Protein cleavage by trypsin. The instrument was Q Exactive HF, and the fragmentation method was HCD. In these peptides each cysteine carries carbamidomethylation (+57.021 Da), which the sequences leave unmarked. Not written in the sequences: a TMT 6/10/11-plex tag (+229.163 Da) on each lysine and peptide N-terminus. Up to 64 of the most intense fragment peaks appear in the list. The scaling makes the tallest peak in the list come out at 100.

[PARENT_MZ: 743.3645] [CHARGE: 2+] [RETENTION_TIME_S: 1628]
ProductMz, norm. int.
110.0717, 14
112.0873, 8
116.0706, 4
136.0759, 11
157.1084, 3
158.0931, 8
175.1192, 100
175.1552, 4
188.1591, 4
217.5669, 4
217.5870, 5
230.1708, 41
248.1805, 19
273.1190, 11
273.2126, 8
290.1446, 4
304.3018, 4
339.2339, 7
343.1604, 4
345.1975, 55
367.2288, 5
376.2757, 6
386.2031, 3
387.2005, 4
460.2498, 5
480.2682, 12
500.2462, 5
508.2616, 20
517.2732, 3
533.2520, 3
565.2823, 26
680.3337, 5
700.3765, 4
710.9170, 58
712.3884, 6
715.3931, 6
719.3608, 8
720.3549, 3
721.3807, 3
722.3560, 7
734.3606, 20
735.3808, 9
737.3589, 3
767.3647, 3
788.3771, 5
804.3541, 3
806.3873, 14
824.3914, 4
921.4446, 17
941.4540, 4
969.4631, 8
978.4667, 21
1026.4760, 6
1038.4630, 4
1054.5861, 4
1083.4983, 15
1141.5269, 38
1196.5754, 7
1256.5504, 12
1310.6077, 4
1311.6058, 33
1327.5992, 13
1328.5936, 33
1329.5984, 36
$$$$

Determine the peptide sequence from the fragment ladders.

Precursor neutral mass is 1484.714 Da (m/z 743.3645, charge state 2+).

y ladder as read from the C-terminus, with water plus a proton (19.018) as the base:
y1 175.1192: +156.1014 = R
y2 290.1446: +115.0254 = D
y4 460.2498: +170.1052 = tentatively A + V, or G + L/I, order unknown
y5 517.2732: +57.0234 = G
y6 680.3337: +163.0605 = Y
y7 767.3647: +87.0310 = S
y8 824.3914: +57.0267 = G
y9 921.4446: +97.0532 = P
y10 978.4667: +57.0221 = G
y11 1141.5269: +163.0602 = Y
Step from the last y ion to MH+: 344.19 = D with the terminal +229.16

For the b series, read from the N-terminus and start from a proton (1.007):
b1 345.1975: +344.1902 = D with the terminal +229.16
b2 508.2616: +163.0641 = Y
b3 565.2823: +57.0207 = G
b5 719.3608: +154.0785 = tentatively G + P, order unknown
b6 806.3873: +87.0265 = S
b7 969.4631: +163.0758 = Y
b8 1026.4760: +57.0129 = G
b9 1083.4983: +57.0223 = G
b10 1196.5754: +113.0771 = L/I
b11 1311.6058: +115.0304 = D
Step from the last b ion to MH+ less water: 156.11 = R

Match = DYGPGSYGGLDR, mass (calc.) = 1484.710 Da. Note that the steps do not separate L from I.

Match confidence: 99%
Peak annotations: 112.0873 -> imm. R-17, 136.0759 -> imm. Y, 157.1084 -> y1-18, 158.0931 -> y1-17, 175.1192 -> y1, 230.1708 -> tag ion, 273.1190 -> y2-17, 290.1446 -> y2, 343.1604 -> internal GGLD, 345.1975 -> b1, 386.2031 -> y3-17, 460.2498 -> y4, 480.2682 -> a2, 500.2462 -> y5-17, 508.2616 -> b2, 517.2732 -> y5, 565.2823 -> b3, 680.3337 -> y6, 719.3608 -> b5, 734.3606 -> p-18^2, 767.3647 -> y7, 788.3771 -> b6-18, 806.3873 -> b6, 824.3914 -> y8, 921.4446 -> y9, 941.4540 -> a7, 969.4631 -> b7, 978.4667 -> y10, 1026.4760 -> b8, 1083.4983 -> b9, 1141.5269 -> y11, 1196.5754 -> b10, 1311.6058 -> b11